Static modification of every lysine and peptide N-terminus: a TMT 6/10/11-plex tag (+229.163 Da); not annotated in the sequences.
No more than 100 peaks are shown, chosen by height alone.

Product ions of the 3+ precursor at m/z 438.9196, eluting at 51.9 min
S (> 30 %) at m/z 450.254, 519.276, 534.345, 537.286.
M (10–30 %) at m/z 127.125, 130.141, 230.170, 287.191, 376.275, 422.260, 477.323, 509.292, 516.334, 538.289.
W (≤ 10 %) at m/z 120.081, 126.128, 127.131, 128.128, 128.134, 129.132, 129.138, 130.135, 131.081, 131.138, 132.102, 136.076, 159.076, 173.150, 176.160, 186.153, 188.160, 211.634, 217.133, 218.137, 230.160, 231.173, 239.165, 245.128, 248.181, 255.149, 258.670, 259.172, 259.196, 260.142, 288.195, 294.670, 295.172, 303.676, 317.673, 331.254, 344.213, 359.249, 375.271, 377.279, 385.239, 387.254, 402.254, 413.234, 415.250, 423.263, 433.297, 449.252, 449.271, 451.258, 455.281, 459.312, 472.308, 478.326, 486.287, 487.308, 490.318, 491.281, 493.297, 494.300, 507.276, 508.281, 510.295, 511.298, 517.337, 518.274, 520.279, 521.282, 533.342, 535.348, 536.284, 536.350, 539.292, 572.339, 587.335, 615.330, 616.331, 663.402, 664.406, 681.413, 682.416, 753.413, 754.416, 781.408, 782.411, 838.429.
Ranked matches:
1. GYSPFGTK (near certain)
Modifications: only the fixed ones
Chemical formula: C56[13C]8H97N11[15N]2O16
Calculated mass: 1313.7385 Da
Intensity explained: 91%
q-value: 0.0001
From protein: Probable NADH dehydrogenase [ubiquinone] iron-sulfur protein 7, mitochondrial (ND-20, Q9VXK7)
Stretches of unproven order: none
Peak annotations:
y1 376.275
y2 477.323
y2++ 239.165
y3 534.345
y4 681.413
b1 287.191
b2 450.254
b3 537.286
b5 781.408
b6 838.429
y1-NH3 359.249
y2-H2O 459.312
y2-H2O++ 230.160
y3-H2O 516.334
y3-H2O++ 258.670
y4-H2O 663.402
b3-H2O 519.276
a1 259.196
a2 422.260
a3 509.292
a5 753.413
internal-GT-CO 131.081
internal-GT 159.076
internal-PF-CO 217.133
internal-PF 245.128
Imm-F 120.081
Imm-Y 136.076
tag ion 230.170
reporter ion 126.128
reporter ion 127.125
reporter ion 127.131
reporter ion 128.128
reporter ion 128.134
reporter ion 129.132
reporter ion 129.138
reporter ion 130.135
reporter ion 130.141
reporter ion 131.138
internal-PF-CO isotope 218.137
tag ion isotope 231.173
y3-H2O++ isotope 259.172
b1 isotope 288.195
y1 isotope 377.279
a2 isotope 423.263
b2 isotope 451.258
y2 isotope 478.326
a3 isotope 510.295
a3 2nd isotope 511.298
y3-H2O isotope 517.337
b3-H2O isotope 520.279
b3-H2O 2nd isotope 521.282
y3 isotope 535.348
y3 2nd isotope 536.350
b3 isotope 538.289
b3 2nd isotope 539.292
y4-H2O isotope 664.406
y4 isotope 682.416
a5 isotope 754.416
b5 isotope 782.411

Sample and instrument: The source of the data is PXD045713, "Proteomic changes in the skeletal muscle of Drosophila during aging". The sample was obtained from Drosophila melanogaster. Conditions of this sample: run type: fraction series; strain: w1118; material: thorax (skeletal muscle), male; mixed conditions: age 1 week and 8 weeks; fraction: 6. enzyme=trypsin. How were the spectra acquired? On Orbitrap Fusion, using HCD.